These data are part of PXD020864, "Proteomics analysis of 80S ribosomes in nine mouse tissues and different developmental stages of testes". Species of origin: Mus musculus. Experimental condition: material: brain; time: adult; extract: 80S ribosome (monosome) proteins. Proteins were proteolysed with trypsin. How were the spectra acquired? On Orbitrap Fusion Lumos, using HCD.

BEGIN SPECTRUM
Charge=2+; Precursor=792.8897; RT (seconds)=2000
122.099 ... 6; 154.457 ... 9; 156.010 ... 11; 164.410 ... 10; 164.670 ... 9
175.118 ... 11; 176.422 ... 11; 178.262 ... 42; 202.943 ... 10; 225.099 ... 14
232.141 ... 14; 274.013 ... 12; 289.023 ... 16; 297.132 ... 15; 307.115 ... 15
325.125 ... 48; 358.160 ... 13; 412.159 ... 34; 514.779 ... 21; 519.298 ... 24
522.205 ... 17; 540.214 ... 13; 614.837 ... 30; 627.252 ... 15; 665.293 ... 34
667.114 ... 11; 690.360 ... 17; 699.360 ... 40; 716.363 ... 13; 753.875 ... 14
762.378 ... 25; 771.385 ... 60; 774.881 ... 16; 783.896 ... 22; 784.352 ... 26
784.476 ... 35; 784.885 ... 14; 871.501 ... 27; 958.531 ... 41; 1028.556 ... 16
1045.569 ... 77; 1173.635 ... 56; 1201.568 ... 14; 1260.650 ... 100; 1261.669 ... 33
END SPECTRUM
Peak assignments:
175.118 → y1 +R
232.141 → y2 +G
784.476 → y8
871.501 → y9 +S
958.531 → y10 +S
1045.569 → y11 +S
1173.635 → y12 +Q
1260.650 → y13 +S
699.360 → y14^2+ +H
325.125 → b3 +(carb)-GSH
412.159 → b4 +S
540.214 → b5 +Q
627.252 → b6 +S
1028.556 → y11-17
514.779 → y11-17^2+
690.360 → y14-18^2+
307.115 → b3-18
522.205 → b5-18
297.132 → a3
783.896 → precursor-18^2+
225.099 → int. SH
Proposed sequence: (carb)-GSHSQSSSPGALTLGR
Estimated probability: 85%
Mods: carbamylation on the N-terminus | Calculated mass: 1583.7652 Da | Matched intensity: 58% | Bonds covered: 9 of 15 | From protein: Synapsin-1 (Syn1, O88935) | Location: 431-446 | Measured neutral mass: 1583.765 Da